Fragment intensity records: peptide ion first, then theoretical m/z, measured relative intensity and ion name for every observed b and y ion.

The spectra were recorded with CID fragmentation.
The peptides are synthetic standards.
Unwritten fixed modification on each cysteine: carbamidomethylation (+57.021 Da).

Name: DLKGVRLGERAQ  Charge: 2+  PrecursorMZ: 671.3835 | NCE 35
218.11 1 = y2 | 229.12 1 = b2 | 335.21 1 = b6²⁺ | 337.19 1 = y6²⁺ | 357.21 1 = b3
374.21 4 = y3 | 414.23 1 = b4 | 415.24 1 = y7²⁺ | 420.26 1 = b8²⁺ | 464.77 1 = y8²⁺
484.78 2 = b9²⁺ | 493.28 5 = y9²⁺ | 503.26 1 = y4 | 513.30 2 = b5 | 557.33 5 = y10²⁺
560.28 3 = y5 | 562.83 8 = b10²⁺ | 598.35 9 = b11²⁺ | 613.87 100 = y11²⁺ | 673.36 1 = y6
782.49 1 = b7 | 829.46 1 = y7 | 839.51 1 = b8 | 928.53 1 = y8 | 968.55 14 = b9
985.55 1 = y9 | 1113.65 1 = y10 | 1124.65 1 = b10 | 1195.69 2 = b11

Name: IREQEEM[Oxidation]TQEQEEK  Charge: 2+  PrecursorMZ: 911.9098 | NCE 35
270.19 5 = b2 | 276.16 15 = y2 | 399.24 11 = b3 | 405.20 12 = y3 | 517.23 11 = b8²⁺
527.29 15 = b4 | 533.26 27 = y4 | 645.79 12 = b10²⁺ | 656.34 62 = b5 | 662.30 35 = y5
774.34 18 = b12²⁺ | 785.38 70 = b6 | 790.36 13 = y6 | 838.86 18 = b13²⁺ | 891.41 30 = y7
932.41 33 = b7 | 1033.46 16 = b8 | 1038.44 24 = y8 | 1161.52 66 = b9 | 1167.48 28 = y9
1290.56 100 = b10 | 1296.53 5 = y10 | 1418.62 25 = b11 | 1424.58 7 = y11 | 1547.66 58 = b12
1553.63 14 = y12 | 1676.71 25 = b13

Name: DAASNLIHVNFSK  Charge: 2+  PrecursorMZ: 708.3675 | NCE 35
234.14 7 = y2 | 258.11 5 = b3 | 345.14 6 = b4 | 366.20 1 = y6²⁺ | 381.21 11 = y3
459.18 3 = b5 | 461.24 1 = b9²⁺ | 479.28 3 = y8²⁺ | 495.26 36 = y4 | 518.26 1 = b10²⁺
536.30 5 = y9²⁺ | 572.27 27 = b6 | 579.82 38 = y10²⁺ | 591.80 2 = b11²⁺ | 594.32 32 = y5
615.34 35 = y11²⁺ | 635.31 2 = b12²⁺ | 650.85 30 = y12²⁺ | 685.35 16 = b7 | 731.38 100 = y6
822.41 27 = b8 | 844.47 71 = y7 | 921.48 36 = b9 | 957.55 23 = y8 | 1035.52 18 = b10
1071.59 19 = y9 | 1158.63 14 = y10 | 1182.59 14 = b11 | 1229.66 2 = y11 | 1269.62 9 = b12

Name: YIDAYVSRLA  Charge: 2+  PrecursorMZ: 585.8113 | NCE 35
203.14 9 = y2 | 277.15 17 = b2 | 354.71 1 = y6²⁺ | 359.24 14 = y3 | 390.22 1 = y7²⁺
392.18 12 = b3 | 446.27 40 = y4 | 447.74 1 = y8²⁺ | 463.22 19 = b4 | 484.75 100 = b8²⁺
504.28 1 = y9²⁺ | 541.29 93 = b9²⁺ | 545.34 46 = y5 | 626.28 21 = b5 | 708.40 36 = y6
725.35 21 = b6 | 779.44 10 = y7 | 812.38 9 = b7 | 894.47 68 = y8 | 968.48 46 = b8
1081.57 1 = b9

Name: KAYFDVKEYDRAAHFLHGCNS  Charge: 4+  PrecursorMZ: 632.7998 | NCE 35
182.10 1 = b3²⁺ | 200.14 1 = b2 | 220.09 1 = y2 | 313.15 1 = b5²⁺ | 324.48 1 = y8³⁺
327.84 1 = b8³⁺ | 344.15 1 = y6²⁺ | 348.16 1 = y9³⁺ | 363.20 1 = b3 | 371.83 1 = y10³⁺
380.12 1 = y3 | 382.19 1 = b9³⁺ | 417.68 1 = y7²⁺ | 423.87 1 = y11³⁺ | 437.14 1 = y4
462.21 1 = y12³⁺ | 472.57 1 = b11³⁺ | 486.21 1 = y8²⁺ | 491.26 1 = b8²⁺ | 496.25 1 = b12³⁺
510.27 1 = b4 | 516.57 1 = y13³⁺ | 519.93 2 = b13³⁺ | 521.73 1 = y9²⁺ | 557.25 1 = y10²⁺
559.58 1 = y14³⁺ | 565.61 2 = b14³⁺ | 572.79 2 = b9²⁺ | 574.20 5 = y5 | 602.28 16 = y15³⁺
614.64 100 = b15³⁺ | 625.30 33 = b5 | 630.30 1 = b10²⁺ | 635.30 1 = y11²⁺ | 635.30 1 = y16³⁺
652.33 3 = b16³⁺ | 673.64 1 = y17³⁺ | 687.29 2 = y6 | 692.81 3 = y12²⁺ | 698.02 7 = b17³⁺
708.35 1 = b11²⁺ | 717.03 4 = b18³⁺ | 722.67 2 = y18³⁺ | 724.37 3 = b6 | 770.37 7 = b19³⁺
774.34 3 = y13²⁺ | 777.02 8 = y19³⁺ | 779.39 1 = b13²⁺ | 800.70 31 = y20³⁺ | 834.36 3 = y7
838.87 16 = y14²⁺ | 847.92 2 = b14²⁺ | 852.46 1 = b7 | 902.91 1 = y15²⁺ | 921.45 2 = b15²⁺
952.45 1 = y16²⁺ | 971.42 1 = y8 | 977.99 1 = b16²⁺ | 981.50 1 = b8 | 1009.96 1 = y17²⁺
1042.45 1 = y9 | 1046.52 2 = b17²⁺ | 1083.49 1 = y18²⁺ | 1113.49 1 = y10 | 1144.57 1 = b9
1200.54 1 = y20²⁺ | 1212.07 1 = b20²⁺ | 1259.59 1 = b10 | 1269.59 1 = y11 | 1384.62 1 = y12
1486.73 1 = b12

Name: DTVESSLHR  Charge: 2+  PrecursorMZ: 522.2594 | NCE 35
175.12 14 = y1 | 217.08 15 = b2 | 300.17 5 = y5²⁺ | 312.18 32 = y2 | 316.15 9 = b3
364.69 7 = y6²⁺ | 414.22 68 = y7²⁺ | 425.26 25 = y3 | 435.20 2 = b8²⁺ | 445.19 20 = b4
464.75 55 = y8²⁺ | 512.29 94 = y4 | 532.22 2 = b5 | 599.33 92 = y5 | 619.26 2 = b6
728.37 100 = y6 | 732.34 5 = b7 | 827.44 54 = y7 | 869.40 23 = b8 | 928.48 1 = y8

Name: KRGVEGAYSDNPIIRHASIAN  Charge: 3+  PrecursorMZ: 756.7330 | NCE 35
285.20 4 = b2 | 285.67 1 = b5²⁺ | 306.66 1 = y6²⁺ | 317.18 1 = y3 | 342.22 4 = b3
404.21 12 = y4 | 431.23 20 = b8²⁺ | 441.25 9 = y8²⁺ | 441.29 9 = b4 | 475.25 16 = y5
532.26 35 = b10²⁺ | 546.32 34 = y10²⁺ | 570.34 35 = b5 | 589.28 65 = b11²⁺ | 603.34 93 = y11²⁺
612.31 11 = y6 | 627.36 22 = b6 | 637.81 36 = b12²⁺ | 694.35 97 = b13²⁺ | 698.39 23 = b7
704.37 21 = y13²⁺ | 750.89 30 = b14²⁺ | 768.41 28 = y7 | 785.90 25 = y14²⁺ | 828.94 73 = b15²⁺
849.93 24 = y16²⁺ | 861.46 18 = b8 | 881.50 50 = y8 | 897.47 73 = b16²⁺ | 914.45 16 = y17²⁺
932.99 52 = b17²⁺ | 948.49 42 = b9 | 963.99 10 = y18²⁺ | 976.51 27 = b18²⁺ | 992.50 21 = y19²⁺
994.58 23 = y9 | 1033.05 33 = b19²⁺ | 1063.52 100 = b10 | 1068.57 89 = b20²⁺ | 1070.55 56 = y20²⁺
1091.63 29 = y10 | 1177.56 30 = b11 | 1205.67 11 = y11 | 1320.70 2 = y12 | 1387.70 2 = b13
1407.73 2 = y13 | 1500.78 2 = b14

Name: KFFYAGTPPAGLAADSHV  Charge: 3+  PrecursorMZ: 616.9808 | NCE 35
212.12 1 = b3²⁺ | 229.11 3 = y4²⁺ | 255.15 2 = y2 | 276.17 2 = b2 | 300.14 2 = y6²⁺
329.17 1 = b5²⁺ | 342.18 9 = y3 | 356.68 6 = y7²⁺ | 357.68 1 = b6²⁺ | 385.20 7 = y8²⁺
408.21 4 = b7²⁺ | 423.24 6 = b3 | 456.73 2 = b8²⁺ | 457.20 23 = y4 | 469.24 5 = y10²⁺
505.26 9 = b9²⁺ | 517.77 100 = y11²⁺ | 528.24 54 = y5 | 540.78 14 = b10²⁺ | 568.29 6 = y12²⁺
569.29 8 = b11²⁺ | 586.30 7 = b4 | 596.80 8 = y13²⁺ | 599.28 89 = y6 | 625.83 17 = b12²⁺
632.32 3 = y14²⁺ | 657.34 6 = b5 | 661.35 63 = b13²⁺ | 696.87 30 = b14²⁺ | 712.36 7 = y7
714.36 6 = b6 | 754.38 10 = b15²⁺ | 769.38 16 = y8 | 787.39 4 = y16²⁺ | 815.41 56 = b7
840.42 6 = y9 | 860.92 5 = y17²⁺ | 866.43 43 = b17²⁺ | 912.46 1 = b8 | 937.47 13 = y10
1009.51 1 = b9 | 1034.53 3 = y11 | 1080.55 3 = b10 | 1135.57 1 = y12 | 1137.57 4 = b11
1192.60 1 = y13 | 1250.66 1 = b12 | 1392.73 1 = b14

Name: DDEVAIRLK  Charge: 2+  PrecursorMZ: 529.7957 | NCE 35
231.06 20 = b2 | 260.20 5 = y2 | 265.19 1 = y4²⁺ | 350.25 8 = y6²⁺ | 360.10 50 = b3
400.20 2 = b7²⁺ | 414.77 70 = y7²⁺ | 416.30 29 = y3 | 459.17 18 = b4 | 472.28 58 = y8²⁺
600.42 100 = y5 | 643.29 3 = b6 | 699.49 39 = y6 | 799.39 13 = b7 | 828.53 7 = y7
912.48 13 = b8 | 943.56 1 = y8

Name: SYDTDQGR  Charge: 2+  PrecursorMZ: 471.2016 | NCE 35
175.12 4 = y1 | 232.14 4 = y2 | 238.12 1 = y4²⁺ | 251.10 30 = b2 | 346.15 2 = y6²⁺
360.20 13 = y3 | 366.13 21 = b3 | 427.69 7 = y7²⁺ | 467.18 1 = b4 | 475.23 1 = y4
576.27 23 = y5 | 582.20 8 = b5 | 691.30 100 = y6 | 710.26 3 = b6 | 767.28 3 = b7
854.36 1 = y7

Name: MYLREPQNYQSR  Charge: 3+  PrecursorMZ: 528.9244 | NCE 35
175.12 1 = y1 | 262.15 2 = y2 | 277.14 1 = y4²⁺ | 282.65 1 = b4²⁺ | 295.11 16 = b2
334.16 1 = y5²⁺ | 347.17 1 = b5²⁺ | 390.21 9 = y3 | 395.70 1 = b6²⁺ | 398.19 1 = y6²⁺
408.20 3 = b3 | 446.72 7 = y7²⁺ | 459.73 11 = b7²⁺ | 511.24 5 = y8²⁺ | 516.75 9 = b8²⁺
553.27 8 = y4 | 564.30 2 = b4 | 589.29 14 = y9²⁺ | 598.28 5 = b9²⁺ | 645.83 99 = y10²⁺
662.31 3 = b10²⁺ | 667.32 15 = y5 | 693.34 5 = b5 | 705.83 1 = b11²⁺ | 727.36 100 = y11²⁺
790.39 1 = b6 | 795.37 1 = y6 | 892.43 1 = y7 | 918.45 1 = b7 | 1021.47 1 = y8
1032.49 1 = b8 | 1195.56 1 = b9